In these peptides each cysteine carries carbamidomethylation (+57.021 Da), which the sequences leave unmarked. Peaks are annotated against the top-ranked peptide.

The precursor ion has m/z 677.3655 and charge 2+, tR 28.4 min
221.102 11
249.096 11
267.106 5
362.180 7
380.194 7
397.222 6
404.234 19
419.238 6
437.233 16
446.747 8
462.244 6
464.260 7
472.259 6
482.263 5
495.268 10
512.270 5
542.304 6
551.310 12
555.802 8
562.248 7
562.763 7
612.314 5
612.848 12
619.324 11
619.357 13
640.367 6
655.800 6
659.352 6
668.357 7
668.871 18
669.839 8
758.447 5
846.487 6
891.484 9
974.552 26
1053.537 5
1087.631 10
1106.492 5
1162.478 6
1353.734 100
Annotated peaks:
* 619.357 = y5
* 846.487 = y7
* 974.552 = y8
* 1087.631 = y9
* 612.848 = y10²⁺
* 267.106 = b2
* 380.194 = b3
* 891.484 = b7
* 551.310 = b9²⁺
* 249.096 = b2-H2O
* 362.180 = b3-H2O
* 542.304 = b9-H2O²⁺
* 668.357 = parent-H2O²⁺
* 1353.734 = parent
Match: EHLQLNRPIYA, firm
Mods: none | Bonds covered: 7 of 10 | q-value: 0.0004 | Protein: Methionine adenosyltransferase (metK, A0A0H3C5U2) | Specificity: one end was not made by the enzyme | Residues the ladder does not order: L5-N6, P8-I9, Y10-A11

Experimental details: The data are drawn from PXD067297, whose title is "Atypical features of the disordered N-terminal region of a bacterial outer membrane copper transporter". Sample species: Caulobacter vibrioides NA1000. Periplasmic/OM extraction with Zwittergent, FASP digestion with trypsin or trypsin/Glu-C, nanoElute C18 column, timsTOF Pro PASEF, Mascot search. Experimental condition: strain: NA1000; medium: PYE. The proteins were cleaved with trypsin. Run on timsTOF Pro.